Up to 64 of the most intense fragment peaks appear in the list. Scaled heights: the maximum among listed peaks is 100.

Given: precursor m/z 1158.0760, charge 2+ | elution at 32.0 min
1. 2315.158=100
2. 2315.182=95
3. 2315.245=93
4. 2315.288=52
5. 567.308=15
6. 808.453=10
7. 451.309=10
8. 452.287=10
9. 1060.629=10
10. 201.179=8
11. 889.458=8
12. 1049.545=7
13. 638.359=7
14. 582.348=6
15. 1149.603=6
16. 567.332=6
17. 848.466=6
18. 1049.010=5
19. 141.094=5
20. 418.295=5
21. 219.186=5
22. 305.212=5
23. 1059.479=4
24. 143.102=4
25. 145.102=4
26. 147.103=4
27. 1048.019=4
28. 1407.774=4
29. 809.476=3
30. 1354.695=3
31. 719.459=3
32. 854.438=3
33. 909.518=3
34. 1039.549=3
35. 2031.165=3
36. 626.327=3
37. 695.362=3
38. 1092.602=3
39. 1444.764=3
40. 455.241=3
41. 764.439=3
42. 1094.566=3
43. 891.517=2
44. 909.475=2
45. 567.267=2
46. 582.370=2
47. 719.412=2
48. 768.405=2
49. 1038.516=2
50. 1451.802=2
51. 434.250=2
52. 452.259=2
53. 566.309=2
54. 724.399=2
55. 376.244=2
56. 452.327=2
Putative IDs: {"[iTRAQ8plex]-FDAGLTEGQMIEHMK[iTRAQ8plex]": 0.90}
PTMs: an iTRAQ 8-plex tag on the N-terminus and an iTRAQ 8-plex tag on K15; Formula: C87[13C]14H163N25[15N]2O30S2; Calculated mass: 2314.1911 Da; Mass error: -23.2 ppm; Matched intensity: 12%; Bond coverage: 8 of 14; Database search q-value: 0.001; Species: Arachis hypogaea; Stretches of unproven order: A3-G4, T6-Q9, M10-I11, M14-K15
Labelled peaks: {"582.348": "y2 +MK[iTRAQ8plex]", "719.412": "y3 +H", "848.466": "y4 +E", "1092.602": "y6 +MI", "452.287": "b1 +[iTRAQ8plex]-F", "567.308": "b2 +D", "695.362": "b4 +AG", "808.453": "b5 +L", "1149.603": "precursor-NH3^2+", "305.212": "tag ion"}

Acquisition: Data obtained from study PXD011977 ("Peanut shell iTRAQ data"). The biological material was derived from Arachis hypogaea. The sample: run type: fraction series; material: shell; extract: high-pH reversed-phase peptide fraction; itraq channels: mixed treatment conditions. Digestion of the proteins employed trypsin. The measurements were made on TripleTOF 5600.